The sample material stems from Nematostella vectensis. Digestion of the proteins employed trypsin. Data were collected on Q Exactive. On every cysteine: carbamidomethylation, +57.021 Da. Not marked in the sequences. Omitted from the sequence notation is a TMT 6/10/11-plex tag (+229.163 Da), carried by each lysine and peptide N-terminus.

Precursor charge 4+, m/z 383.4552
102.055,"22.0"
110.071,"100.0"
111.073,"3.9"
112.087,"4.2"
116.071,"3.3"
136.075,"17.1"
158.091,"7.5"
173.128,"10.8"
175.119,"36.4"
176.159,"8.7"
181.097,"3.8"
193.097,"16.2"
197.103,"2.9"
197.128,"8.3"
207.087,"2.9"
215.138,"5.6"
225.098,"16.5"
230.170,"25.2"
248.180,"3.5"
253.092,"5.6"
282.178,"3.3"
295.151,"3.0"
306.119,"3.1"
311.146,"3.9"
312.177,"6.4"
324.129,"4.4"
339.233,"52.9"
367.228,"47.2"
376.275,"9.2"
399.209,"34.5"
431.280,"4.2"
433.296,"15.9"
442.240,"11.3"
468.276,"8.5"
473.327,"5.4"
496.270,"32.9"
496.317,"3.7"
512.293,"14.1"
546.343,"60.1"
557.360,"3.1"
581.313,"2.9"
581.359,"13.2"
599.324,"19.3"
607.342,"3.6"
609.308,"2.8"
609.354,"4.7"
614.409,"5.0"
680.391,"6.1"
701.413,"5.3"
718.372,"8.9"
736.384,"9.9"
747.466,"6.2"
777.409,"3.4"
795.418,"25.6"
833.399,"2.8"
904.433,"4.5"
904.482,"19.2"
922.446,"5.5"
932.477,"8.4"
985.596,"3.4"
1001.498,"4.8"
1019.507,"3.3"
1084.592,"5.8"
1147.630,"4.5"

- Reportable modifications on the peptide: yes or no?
  No, there is none to report.

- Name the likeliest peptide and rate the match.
  HEIADHSISHR (prob. 0.99)

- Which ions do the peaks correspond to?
  imm(E) = 102.055, imm(H) = 110.071, imm(H) isotope = 111.073, imm(R-NH3) = 112.087, y1-NH3 = 158.091, y1 = 175.119, internal HS-CO = 197.103, internal HS-H2O = 207.087, internal HS = 225.098, tag ion = 230.170, internal DH = 253.092, y2-NH3 = 295.151, y2 = 312.177, internal ADH = 324.129, a1 = 339.233, b1 = 367.228, y3 = 399.209, a2 = 468.276, b2 = 496.270, y4 = 512.293, y5-H2O = 581.313, a3 = 581.359, y5 = 599.324, b3 = 609.354, b4 = 680.391, y6-H2O = 718.372, y6 = 736.384, b5-H2O = 777.409, b5 = 795.418, y7-H2O = 833.399, y8-H2O = 904.433, a6 = 904.482, y8 = 922.446, b6 = 932.477, b7-H2O = 1001.498, b7 = 1019.507

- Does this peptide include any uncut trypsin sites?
  No, none.

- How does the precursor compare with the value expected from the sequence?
  Calculated m/z 383.4548 implies an error of +1.0 ppm.

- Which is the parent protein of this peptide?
  NodB homology domain-containing protein (NEMVEDRAFT_v1g140878, A7T0W4), residues 89 to 99.

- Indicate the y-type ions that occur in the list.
  y1, y2, y3, y4, y5, y6 and y8.